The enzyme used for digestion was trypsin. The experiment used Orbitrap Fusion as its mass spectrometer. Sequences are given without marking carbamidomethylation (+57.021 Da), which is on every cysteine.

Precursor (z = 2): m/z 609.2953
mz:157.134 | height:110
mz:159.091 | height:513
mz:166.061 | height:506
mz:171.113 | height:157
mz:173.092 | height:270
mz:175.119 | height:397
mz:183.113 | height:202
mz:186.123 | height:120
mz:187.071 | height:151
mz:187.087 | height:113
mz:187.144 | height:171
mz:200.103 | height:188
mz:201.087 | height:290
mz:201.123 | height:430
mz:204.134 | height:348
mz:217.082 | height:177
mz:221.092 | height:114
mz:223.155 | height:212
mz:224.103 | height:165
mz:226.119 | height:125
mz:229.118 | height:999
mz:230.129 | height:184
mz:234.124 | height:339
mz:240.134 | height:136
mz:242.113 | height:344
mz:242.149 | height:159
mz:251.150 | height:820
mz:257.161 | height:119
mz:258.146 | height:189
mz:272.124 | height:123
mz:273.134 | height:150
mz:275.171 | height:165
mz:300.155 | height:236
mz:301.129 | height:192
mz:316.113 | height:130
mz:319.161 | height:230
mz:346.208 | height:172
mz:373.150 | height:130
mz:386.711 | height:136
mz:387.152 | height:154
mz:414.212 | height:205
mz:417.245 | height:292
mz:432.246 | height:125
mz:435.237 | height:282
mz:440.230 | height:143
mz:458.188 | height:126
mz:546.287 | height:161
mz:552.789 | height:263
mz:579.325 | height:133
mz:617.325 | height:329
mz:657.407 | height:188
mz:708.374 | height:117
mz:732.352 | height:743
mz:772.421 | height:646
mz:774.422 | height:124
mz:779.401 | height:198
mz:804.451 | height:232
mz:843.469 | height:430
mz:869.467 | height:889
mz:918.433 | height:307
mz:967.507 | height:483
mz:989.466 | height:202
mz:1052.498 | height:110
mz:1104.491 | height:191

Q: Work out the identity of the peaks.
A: {"imm(W)": 159.09, "a2+": 201.12, "b2+": 229.12, "y2-H2O+": 257.16, "y2-NH3+": 258.15, "internal AEA": 272.12, "y2+": 275.17, "b3+": 300.16, "internal DAE": 316.11, "y3+": 346.21, "internal DAW": 373.15, "internal DAEA": 387.15, "y4+": 417.25, "y5+": 546.29, "y6+": 617.33, "y7+": 732.35, "y8+": 918.43, "y9+": 989.47, "y10+": 1104.49}

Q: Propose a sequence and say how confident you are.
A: LDAWDAEAAQK
Chance of being right: 99%

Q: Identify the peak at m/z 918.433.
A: m/z 918.433 is assigned as y8+, that is, the last 8 residues (WDAEAAQK), charge 1+.

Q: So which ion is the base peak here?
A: m/z 229.118: b2+, the first 2 residues (LD), charge 1+.

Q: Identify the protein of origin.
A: Hydantoinase/oxoprolinase family protein (SPO3739, Q5LM25, Ruegeria pomeroyi), residues 437 to 447.